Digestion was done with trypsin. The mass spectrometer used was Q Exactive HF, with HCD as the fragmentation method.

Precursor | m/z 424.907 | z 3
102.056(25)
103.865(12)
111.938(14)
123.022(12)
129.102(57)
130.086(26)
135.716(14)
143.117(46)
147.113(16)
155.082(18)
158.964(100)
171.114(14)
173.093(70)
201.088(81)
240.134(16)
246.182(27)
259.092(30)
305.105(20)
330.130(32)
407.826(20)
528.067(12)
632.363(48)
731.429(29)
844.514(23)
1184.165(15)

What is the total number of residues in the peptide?
11 residues in total.

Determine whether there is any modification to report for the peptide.
No, there is none to report.

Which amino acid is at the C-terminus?
K (lysine).

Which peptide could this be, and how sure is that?
  VAEEIVKEEVK, probability 0.99

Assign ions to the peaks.
147.113,y1+
246.182,y2+
632.363,y5+
731.429,y6+
844.514,y7+
171.114,b2+
129.102,y1-H2O+
130.086,y1-NH3+
143.117,a2+
330.130,int AEE
102.056,imm E

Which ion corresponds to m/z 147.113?
m/z 147.113: y1+, the last residue (K), charge 1+.

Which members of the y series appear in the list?
y1, y2, y5, y6 and y7.

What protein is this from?
Uncharacterized protein (SMACR_01977, A0A8S8ZPR4), residues 274 to 284.